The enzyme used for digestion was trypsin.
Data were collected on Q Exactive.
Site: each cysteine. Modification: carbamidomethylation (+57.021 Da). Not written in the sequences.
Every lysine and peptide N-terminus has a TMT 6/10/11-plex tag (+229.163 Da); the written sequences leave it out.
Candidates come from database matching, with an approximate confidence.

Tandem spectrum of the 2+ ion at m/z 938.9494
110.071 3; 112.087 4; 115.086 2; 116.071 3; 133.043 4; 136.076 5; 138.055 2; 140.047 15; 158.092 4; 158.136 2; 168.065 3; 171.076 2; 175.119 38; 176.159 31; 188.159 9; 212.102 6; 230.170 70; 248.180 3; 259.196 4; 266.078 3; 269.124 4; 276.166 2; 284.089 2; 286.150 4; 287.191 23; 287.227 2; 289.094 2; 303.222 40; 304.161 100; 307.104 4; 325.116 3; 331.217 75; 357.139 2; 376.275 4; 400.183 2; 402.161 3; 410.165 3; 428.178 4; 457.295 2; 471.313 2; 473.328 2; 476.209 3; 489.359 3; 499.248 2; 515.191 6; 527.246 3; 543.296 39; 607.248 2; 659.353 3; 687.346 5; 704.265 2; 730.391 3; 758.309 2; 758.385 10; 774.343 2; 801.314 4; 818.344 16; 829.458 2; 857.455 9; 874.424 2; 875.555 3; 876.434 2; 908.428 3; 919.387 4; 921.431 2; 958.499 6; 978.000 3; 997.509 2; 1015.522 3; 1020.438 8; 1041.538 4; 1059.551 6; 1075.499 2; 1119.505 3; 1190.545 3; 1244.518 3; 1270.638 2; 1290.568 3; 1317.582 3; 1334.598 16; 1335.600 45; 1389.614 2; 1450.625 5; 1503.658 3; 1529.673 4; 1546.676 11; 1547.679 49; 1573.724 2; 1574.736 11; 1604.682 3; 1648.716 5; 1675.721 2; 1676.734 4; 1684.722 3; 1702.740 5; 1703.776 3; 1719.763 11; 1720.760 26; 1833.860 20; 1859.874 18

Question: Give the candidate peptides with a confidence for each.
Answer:
- TPN[+0.9840]GSAVTTPNMGDER 0.98

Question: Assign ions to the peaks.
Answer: 112.087 = imm R-NH3, 158.092 = y1-NH3, 175.119 = y1, 212.102 = int. PN, 230.170 = tag ion, 286.150 = y2-H2O, 303.222 = a1, 304.161 = y2, 331.217 = b1, 357.139 = int. PN[+0.9840]GS, 402.161 = y3-NH3, 428.178 = int. PN[+0.9840]GSA, 476.209 = y4, 515.191 = int. PNMGD, 527.246 = int. PN[+0.9840]GSAV, 543.296 = b3, 607.248 = y5, 659.353 = a5, 687.346 = b5, 704.265 = y6-NH3, 730.391 = a6, 758.385 = b6, 801.314 = y7-NH3, 818.344 = y7, 829.458 = a7, 857.455 = b7, 919.387 = y8, 958.499 = b8, 1020.438 = y9, 1041.538 = b9-H2O, 1059.551 = b9, 1119.505 = y10, 1190.545 = y11, 1270.638 = b11, 1334.598 = y13, 1546.676 = y15, 1573.724 = b14

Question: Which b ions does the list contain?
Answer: b1, b3, b5, b6, b7, b8, b9, b11 and b14.

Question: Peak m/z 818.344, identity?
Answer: The peak at m/z 818.344 is assigned to y7, which represents the last 7 residues (PNMGDER), charge 1+.